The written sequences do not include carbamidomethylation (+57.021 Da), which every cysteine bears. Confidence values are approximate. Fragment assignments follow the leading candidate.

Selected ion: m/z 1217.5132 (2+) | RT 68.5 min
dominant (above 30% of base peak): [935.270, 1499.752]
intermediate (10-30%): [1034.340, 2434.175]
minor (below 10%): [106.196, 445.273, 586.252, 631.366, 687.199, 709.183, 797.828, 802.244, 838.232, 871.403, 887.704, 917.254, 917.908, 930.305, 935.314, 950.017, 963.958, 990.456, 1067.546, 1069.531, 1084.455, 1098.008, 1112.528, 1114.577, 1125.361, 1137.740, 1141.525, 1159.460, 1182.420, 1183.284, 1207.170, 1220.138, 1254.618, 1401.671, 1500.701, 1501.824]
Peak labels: 709.183 y6 | 838.232 y7 | 935.270 y8 | 1034.340 y9 | 1499.752 b13 | 917.254 y8-18 | 871.403 b8-17 | 1084.455 b19-18^2+
Best hit: NFAALLEEHDIFVPEDDDDDD (tentative)

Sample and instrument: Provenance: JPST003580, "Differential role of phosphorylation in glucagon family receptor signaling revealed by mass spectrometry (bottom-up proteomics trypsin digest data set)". The origin of the sample is Homo sapiens. The sample: strain: FreeStyle 293-F; material: cells; treatment: glucagon (1-29); dose: 1 µM; time: 10 min. Digestion was done with trypsin.